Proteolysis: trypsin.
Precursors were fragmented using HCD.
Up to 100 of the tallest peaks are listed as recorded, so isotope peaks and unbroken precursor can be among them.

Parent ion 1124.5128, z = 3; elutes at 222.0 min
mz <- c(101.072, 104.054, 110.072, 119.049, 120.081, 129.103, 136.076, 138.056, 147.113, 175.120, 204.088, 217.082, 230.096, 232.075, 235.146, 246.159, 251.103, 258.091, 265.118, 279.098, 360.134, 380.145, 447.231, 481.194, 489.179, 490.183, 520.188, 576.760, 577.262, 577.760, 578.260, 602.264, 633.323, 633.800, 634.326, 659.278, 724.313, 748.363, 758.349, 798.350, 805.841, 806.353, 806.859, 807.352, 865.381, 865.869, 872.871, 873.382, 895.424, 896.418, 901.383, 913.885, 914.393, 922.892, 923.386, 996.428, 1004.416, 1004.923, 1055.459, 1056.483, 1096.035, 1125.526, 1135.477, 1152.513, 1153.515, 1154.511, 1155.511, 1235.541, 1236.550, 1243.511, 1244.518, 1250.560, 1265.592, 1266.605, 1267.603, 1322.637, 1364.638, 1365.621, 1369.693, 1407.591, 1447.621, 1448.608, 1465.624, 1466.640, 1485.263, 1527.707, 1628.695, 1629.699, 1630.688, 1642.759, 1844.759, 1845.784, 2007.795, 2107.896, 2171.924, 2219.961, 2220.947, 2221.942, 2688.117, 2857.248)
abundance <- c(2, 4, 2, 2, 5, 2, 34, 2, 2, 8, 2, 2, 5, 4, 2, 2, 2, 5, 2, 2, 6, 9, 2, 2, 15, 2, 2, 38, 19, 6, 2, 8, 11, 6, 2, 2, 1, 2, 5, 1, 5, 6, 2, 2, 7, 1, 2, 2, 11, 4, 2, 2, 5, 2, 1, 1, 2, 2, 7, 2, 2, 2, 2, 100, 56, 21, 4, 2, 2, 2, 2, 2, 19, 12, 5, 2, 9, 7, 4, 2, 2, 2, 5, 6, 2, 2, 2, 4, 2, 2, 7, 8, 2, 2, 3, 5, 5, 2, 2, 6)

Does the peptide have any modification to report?
Yes. To report: carbamylation on the N-terminus and carbamidomethylation on C21.

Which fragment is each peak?
y(1) +R = 175.12 | y(2) +A = 246.16 | y(4) +NS = 447.23 | y(6) +SV = 633.32 | y(7) +D = 748.36 | y(9) +C[Carbamidomethyl]F = 1055.46 | y(10) +P = 1152.51 | y(10)^2 = 576.76 | y(11) +I = 1265.59 | y(12) +V = 1364.64 | y(13) +Y = 1527.71 | y(14) +D = 1642.76 | b(2) +[Carbamyl]-GM = 232.08 | b(3) +Q = 360.13 | b(4) +E = 489.18 | b(5) +L = 602.26 | b(6) +G = 659.28 | b(7) +V = 758.35 | b(8) +H = 895.42 | b(11) +PDQ = 1235.54 | b(13) +ET = 1465.62 | b(14) +Y = 1628.70 | b(15)^2 +T = 865.38 | b(16) +D = 1844.76 | b(16)^2 = 922.89 | b(17)^2 +Y = 1004.42 | b(19) +VI = 2219.96 | y(10)-NH3 = 1135.48 | b(13)-H2O = 1447.62 | b(13)-NH3 = 1448.61 | b(13)-H2O^2 = 724.31 | b(14)-H2O^2 = 805.84 | b(14)-NH3^2 = 806.35 | b(16)-H2O^2 = 913.89 | b(16)-NH3^2 = 914.39 | int(TD) = 217.08 | int(PC[Carbamidomethyl]-CO) = 230.10 | int(DY-CO) = 251.10 | int(PC[Carbamidomethyl]) = 258.09 | int(TY) = 265.12 | int(DY) = 279.10 | int(YTD) = 380.15 | int(TYTD) = 481.19 | int(PC[Carbamidomethyl]FD) = 520.19 | Imm-Q = 101.07 | Imm-M = 104.05 | Imm-H = 110.07 | Imm-F = 120.08 | Imm-Y = 136.08 | b(4)+i = 490.18 | y(10)^2+i = 577.26 | y(10)^2+2i = 577.76 | y(10)^2+3i = 578.26 | y(6)+i = 634.33 | b(14)-NH3^2+i = 806.86 | b(16)^2+i = 923.39 | b(17)^2+i = 1004.92 | y(10)+i = 1153.52 | y(10)+2i = 1154.51 | y(10)+3i = 1155.51 | b(11)+i = 1236.55 | y(11)+i = 1266.61 | y(11)+2i = 1267.60 | b(14)+i = 1629.70 | b(19)+i = 2220.95 | b(19)+2i = 2221.94

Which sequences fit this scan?
1. [Carbamyl]-GMQELGVHPDQETYTDYVIPC[Carbamidomethyl]FDSVNSAR, 99%

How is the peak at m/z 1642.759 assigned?
m/z 1642.759, ion y(14), the last 14 residues (DYVIPCFDSVNSAR), charge 1+.

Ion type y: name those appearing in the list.
y1, y2, y4, y6, y7, y9, y10, y11, y12, y13 and y14.

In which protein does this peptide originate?
Leucine-rich PPR motif-containing protein, mitochondrial (LRPPRC, P42704), residues 464 to 492.

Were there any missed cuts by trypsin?
It has none.